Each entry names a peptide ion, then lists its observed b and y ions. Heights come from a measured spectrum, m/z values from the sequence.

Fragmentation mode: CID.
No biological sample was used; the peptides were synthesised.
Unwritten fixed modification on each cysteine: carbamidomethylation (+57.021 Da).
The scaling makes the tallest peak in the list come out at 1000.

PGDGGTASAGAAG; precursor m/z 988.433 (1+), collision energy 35
327.130 : 30 b4 | 384.151 : 80 b5 | 433.204 : 20 y6 | 485.199 : 60 b6 | 504.241 : 10 y7
556.236 : 300 b7 | 605.289 : 30 y8 | 643.268 : 220 b8 | 662.310 : 40 y9 | 714.305 : 250 b9
719.332 : 100 y10 | 771.327 : 110 b10 | 834.359 : 60 y11 | 842.364 : 570 b11 | 891.380 : 70 y12
913.401 : 1000 b12

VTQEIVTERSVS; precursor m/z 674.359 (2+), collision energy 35
205.118 : 21 y2 | 292.150 : 43 y3 | 329.182 : 43 b3 | 389.209 : 43 y7^2 | 445.751 : 21 y8^2
448.251 : 170 y4 | 458.225 : 128 b4 | 510.272 : 21 y9^2 | 528.788 : 340 b9^2 | 571.309 : 255 b5
572.304 : 575 b10^2 | 574.301 : 106 y10^2 | 577.294 : 170 y5 | 621.838 : 1000 b11^2 | 624.825 : 85 y11^2
771.425 : 85 b7 | 777.410 : 298 y7 | 890.494 : 128 y8 | 900.467 : 64 b8 | 1019.537 : 85 y9
1056.568 : 170 b9 | 1143.600 : 255 b10 | 1147.595 : 21 y10

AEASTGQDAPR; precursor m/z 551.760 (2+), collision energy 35
175.119 : 50 y1 | 201.087 : 270 b2 | 272.172 : 980 y2 | 343.209 : 260 y3 | 359.156 : 110 b4
372.685 : 60 y7^2 | 416.201 : 30 y8^2 | 451.720 : 700 y9^2 | 458.236 : 280 y4 | 460.204 : 150 b5
516.241 : 70 y10^2 | 517.225 : 60 b6 | 586.294 : 160 y5 | 643.316 : 670 y6 | 645.284 : 80 b7
744.363 : 430 y7 | 760.311 : 250 b8 | 831.348 : 1000 b9 | 902.433 : 520 y9 | 928.401 : 10 b10

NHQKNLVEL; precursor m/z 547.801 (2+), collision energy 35
252.109 : 310 b2 | 261.145 : 170 y2 | 358.221 : 550 y6^2 | 360.213 : 90 y3 | 368.198 : 60 b6^2
380.168 : 110 b3 | 417.733 : 290 b7^2 | 422.250 : 30 y7^2 | 473.297 : 190 y4 | 482.254 : 1000 b8^2
490.780 : 210 y8^2 | 508.263 : 90 b4 | 587.340 : 20 y5 | 622.306 : 20 b5 | 715.435 : 160 y6
735.390 : 190 b6 | 834.458 : 920 b7 | 843.493 : 300 y7 | 963.501 : 30 b8

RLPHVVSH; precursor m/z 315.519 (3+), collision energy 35
156.077 : 340 y1 | 221.126 : 100 y4^2 | 243.109 : 210 y2 | 252.656 : 1000 b4^2 | 270.192 : 110 b2
289.656 : 20 y5^2 | 302.190 : 310 b5^2 | 338.182 : 190 y6^2 | 342.177 : 390 y3 | 351.724 : 120 b6^2
367.245 : 240 b3 | 394.724 : 110 y7^2 | 441.246 : 510 y4 | 504.304 : 350 b4 | 578.305 : 10 y5
603.373 : 10 b5

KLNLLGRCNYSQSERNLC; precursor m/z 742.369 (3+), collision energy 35
356.229 : 10 b3 | 469.313 : 20 b4 | 535.300 : 20 b9^2 | 562.277 : 60 y4 | 582.397 : 50 b5
616.832 : 70 b10^2 | 635.778 : 10 y10^2 | 639.419 : 30 b6 | 660.348 : 60 b11^2 | 691.319 : 50 y5
715.793 : 40 y11^2 | 724.377 : 100 b12^2 | 767.893 : 20 b13^2 | 778.351 : 120 y6 | 793.844 : 30 y12^2
822.354 : 450 y13^2 | 832.415 : 40 b14^2 | 878.896 : 450 y14^2 | 906.410 : 70 y7 | 910.465 : 40 b15^2
935.438 : 230 y15^2 | 967.487 : 40 b16^2 | 992.460 : 1000 y16^2 | 993.442 : 320 y8 | 1024.029 : 300 b17^2
1049.002 : 850 y17^2 | 1156.505 : 20 y9

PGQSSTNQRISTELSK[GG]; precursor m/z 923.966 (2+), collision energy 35
261.156 : 80 y1 | 283.140 : 70 b3 | 348.188 : 620 y2 | 370.172 : 50 b4 | 457.204 : 10 b5
461.272 : 350 y3 | 478.731 : 30 b9^2 | 535.273 : 40 b10^2 | 578.789 : 30 b11^2 | 590.314 : 90 y4
645.344 : 30 y10^2 | 672.295 : 80 b7 | 691.362 : 170 y5 | 693.834 : 260 b13^2 | 739.384 : 40 y12^2
750.376 : 270 b14^2 | 778.394 : 390 y6 | 782.900 : 60 y13^2 | 793.892 : 390 b15^2 | 800.353 : 110 b8
846.929 : 50 y14^2 | 875.440 : 210 y15^2 | 891.478 : 230 y7 | 956.454 : 410 b9 | 1047.579 : 280 y8
1069.538 : 610 b10 | 1156.571 : 340 b11 | 1175.638 : 170 y9 | 1257.618 : 160 b12 | 1289.681 : 200 y10
1386.661 : 740 b13 | 1390.729 : 160 y11 | 1477.760 : 160 y12 | 1499.745 : 1000 b14 | 1564.792 : 150 y13
1586.777 : 200 b15

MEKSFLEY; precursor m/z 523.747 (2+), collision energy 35
182.081 : 390 y1 | 261.090 : 170 b2 | 311.124 : 100 y2 | 312.147 : 20 b5^2 | 368.689 : 20 b6^2
389.185 : 50 b3 | 393.705 : 10 y6^2 | 424.208 : 140 y3 | 433.210 : 320 b7^2 | 458.227 : 20 y7^2
476.217 : 60 b4 | 571.276 : 20 y4 | 623.286 : 80 b5 | 658.308 : 40 y5 | 736.370 : 420 b6
786.403 : 480 y6 | 865.412 : 1000 b7 | 915.446 : 190 y7

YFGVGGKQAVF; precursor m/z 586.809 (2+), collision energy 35
166.086 : 30 y1 | 265.155 : 50 y2 | 311.139 : 130 b2 | 353.698 : 20 y7^2 | 355.187 : 10 b7^2
368.160 : 80 b3 | 403.232 : 20 y8^2 | 431.743 : 30 y9^2 | 454.735 : 150 b9^2 | 464.250 : 30 y4
467.229 : 240 b4 | 504.269 : 1000 b10^2 | 505.277 : 50 y10^2 | 524.250 : 70 b5 | 649.367 : 70 y6
706.388 : 370 y7 | 709.367 : 30 b7 | 805.457 : 50 y8 | 837.425 : 30 b8 | 862.478 : 230 y9
908.462 : 230 b9 | 1007.531 : 310 b10 | 1009.547 : 10 y10

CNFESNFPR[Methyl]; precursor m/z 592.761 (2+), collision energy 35
189.135 : 60 y1 | 275.081 : 470 b2 | 286.187 : 670 y2 | 422.149 : 480 b3 | 433.256 : 340 y3
455.725 : 70 y7^2 | 512.746 : 30 y8^2 | 547.299 : 250 y4 | 551.192 : 380 b4 | 634.331 : 990 y5
638.224 : 50 b5 | 752.267 : 70 b6 | 763.373 : 970 y6 | 899.335 : 150 b7 | 910.442 : 1000 y7
996.388 : 20 b8 | 1024.485 : 40 y8

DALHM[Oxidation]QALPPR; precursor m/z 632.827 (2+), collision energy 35
272.172 : 40 y2 | 369.224 : 1000 y3 | 414.723 : 10 y7^2 | 437.214 : 80 b4 | 482.309 : 100 y4
483.253 : 350 y8^2 | 539.795 : 130 y9^2 | 545.771 : 30 b10^2 | 553.346 : 60 y5 | 575.313 : 490 y10^2
584.250 : 60 b5 | 681.404 : 90 y6 | 712.308 : 40 b6 | 783.345 : 110 b7 | 828.440 : 140 y7
896.429 : 860 b8 | 965.499 : 50 y8 | 993.482 : 30 b9 | 1090.535 : 30 b10